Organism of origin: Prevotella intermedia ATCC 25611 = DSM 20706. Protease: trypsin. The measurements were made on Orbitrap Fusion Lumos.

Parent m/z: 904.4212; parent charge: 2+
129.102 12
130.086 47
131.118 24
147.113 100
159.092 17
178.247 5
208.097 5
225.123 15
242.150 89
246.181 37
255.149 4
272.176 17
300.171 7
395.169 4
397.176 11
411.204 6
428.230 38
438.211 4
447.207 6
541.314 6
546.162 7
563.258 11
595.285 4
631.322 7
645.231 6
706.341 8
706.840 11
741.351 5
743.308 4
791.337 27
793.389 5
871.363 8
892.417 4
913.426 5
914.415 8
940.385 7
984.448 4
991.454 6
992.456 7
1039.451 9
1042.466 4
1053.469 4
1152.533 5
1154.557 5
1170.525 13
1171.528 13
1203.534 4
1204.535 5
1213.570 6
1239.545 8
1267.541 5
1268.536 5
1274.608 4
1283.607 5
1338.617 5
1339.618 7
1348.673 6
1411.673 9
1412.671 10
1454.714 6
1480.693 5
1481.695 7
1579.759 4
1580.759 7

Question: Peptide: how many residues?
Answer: 14 residues.

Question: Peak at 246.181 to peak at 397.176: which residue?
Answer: It works out to 150.995, which fits cysteine (C) with trioxidation (residue mass 150.994).

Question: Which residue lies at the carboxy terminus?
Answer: Residue: lysine (K).

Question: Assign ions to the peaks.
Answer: 147.113 y1+, 242.150 b2+, 130.086 y1-NH3+, 428.230 b3+, 246.181 y2+, 791.337 y6+, 159.092 W immonium, 272.176 int. WI-CO, 225.123 b2-NH3+, 129.102 y1-H2O+, 706.840 b11++ isotope, 397.176 y3+, 1412.671 b11+ isotope, 1411.673 b11+, 706.341 b11++, 546.162 int. HEQC[Trioxidation], 992.456 y8+ isotope, 300.171 int. WI, 991.454 y8+, 447.207 int. WIM[Oxidation], 541.314 b4+, 411.204 b3-NH3+, 1268.536 y10+ isotope, 1283.607 b10+, 1267.541 y10+, 1204.535 y10-CH4SO+ isotope, 1154.557 b9+, 395.169 int. HEQ, 1203.534 y10-CH4SO+

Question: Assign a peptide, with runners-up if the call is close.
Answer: LQWIM[Oxidation]ESIHEQC[Trioxidation]VK - strong, 90%

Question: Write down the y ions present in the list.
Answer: y1, y2, y3, y6, y8 and y10.